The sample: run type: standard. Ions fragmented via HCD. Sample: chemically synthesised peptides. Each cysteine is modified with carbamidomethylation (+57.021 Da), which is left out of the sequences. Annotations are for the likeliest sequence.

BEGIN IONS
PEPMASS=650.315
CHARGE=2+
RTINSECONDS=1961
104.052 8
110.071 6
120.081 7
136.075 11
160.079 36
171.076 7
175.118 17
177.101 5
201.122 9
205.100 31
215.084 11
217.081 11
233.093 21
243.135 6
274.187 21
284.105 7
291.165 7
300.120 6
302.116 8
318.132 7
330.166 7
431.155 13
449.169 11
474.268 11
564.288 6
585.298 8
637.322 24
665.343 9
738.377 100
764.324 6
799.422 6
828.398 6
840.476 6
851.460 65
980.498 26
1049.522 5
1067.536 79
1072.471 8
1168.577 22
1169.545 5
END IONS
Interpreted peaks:
m/z 175.118: y1 +R
m/z 274.187: y2 +V
m/z 474.268: y4 +AE
m/z 637.322: y5 +Y
m/z 738.377: y6 +T
m/z 851.460: y7 +I
m/z 980.498: y8 +E
m/z 1067.536: y9 +S
m/z 1168.577: y10 +T
m/z 233.093: b2 +MT
m/z 449.169: b4 +SE
m/z 1049.522: y9-H2O
m/z 215.084: b2-H2O
m/z 302.116: b3-H2O
m/z 431.155: b4-H2O
m/z 205.100: a2
m/z 217.081: int SE
m/z 243.135: int EI
m/z 330.166: int SEI
m/z 104.052: Imm-M
m/z 136.075: Imm-Y
Possible identities:
#1 MTSEITYAEVR 0.99
Modified residues: none | Elemental formula: C55H90N14O20S | Monoisotopic mass: 1298.6177 Da | Matched intensity: 76% | Bond coverage: 9 of 10 | Neutral mass: 1298.615 Da | Stretches of unproven order: A8-E9